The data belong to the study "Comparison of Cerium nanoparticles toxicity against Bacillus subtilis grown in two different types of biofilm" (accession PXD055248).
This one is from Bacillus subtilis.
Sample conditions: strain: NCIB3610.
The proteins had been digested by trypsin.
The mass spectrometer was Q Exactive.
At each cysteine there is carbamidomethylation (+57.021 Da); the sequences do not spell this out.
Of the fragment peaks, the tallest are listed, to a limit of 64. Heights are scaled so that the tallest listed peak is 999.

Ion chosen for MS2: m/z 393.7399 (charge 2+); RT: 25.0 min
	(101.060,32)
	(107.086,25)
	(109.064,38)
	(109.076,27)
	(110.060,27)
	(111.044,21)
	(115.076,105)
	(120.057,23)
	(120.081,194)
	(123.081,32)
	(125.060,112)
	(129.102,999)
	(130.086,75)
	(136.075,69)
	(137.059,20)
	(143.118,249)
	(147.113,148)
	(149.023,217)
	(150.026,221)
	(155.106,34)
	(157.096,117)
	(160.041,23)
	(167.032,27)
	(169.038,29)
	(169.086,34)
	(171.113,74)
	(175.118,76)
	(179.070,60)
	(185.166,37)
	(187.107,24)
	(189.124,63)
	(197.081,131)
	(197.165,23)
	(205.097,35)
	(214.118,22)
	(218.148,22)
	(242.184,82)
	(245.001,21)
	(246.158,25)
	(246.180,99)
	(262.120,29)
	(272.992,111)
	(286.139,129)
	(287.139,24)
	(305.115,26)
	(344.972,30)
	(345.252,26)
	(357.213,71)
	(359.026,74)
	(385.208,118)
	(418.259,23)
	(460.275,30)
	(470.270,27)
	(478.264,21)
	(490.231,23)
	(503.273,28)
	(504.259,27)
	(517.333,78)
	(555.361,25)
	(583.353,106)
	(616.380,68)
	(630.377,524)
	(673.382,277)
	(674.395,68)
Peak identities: [(129.102, "a2"), (130.086, "y1-NH3"), (147.113, "y1"), (157.096, "b2"), (214.118, "b3"), (246.180, "y2"), (286.139, "internal GLD"), (345.252, "y3"), (385.208, "internal VGLD"), (460.275, "y4"), (630.377, "y6")]
Sequence: GVGLDVVK [confident]
Mods: none | Precursor mass error: +0.7 ppm | Bond coverage: 6 of 7 | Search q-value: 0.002 | Source protein: Chemotaxis protein CheA (cheA, P29072) | Location: 503-510 | Protein's organism: Bacillus subtilis | Neutral mass: 785.465 Da | Residues whose order the peaks leave open: G1-V2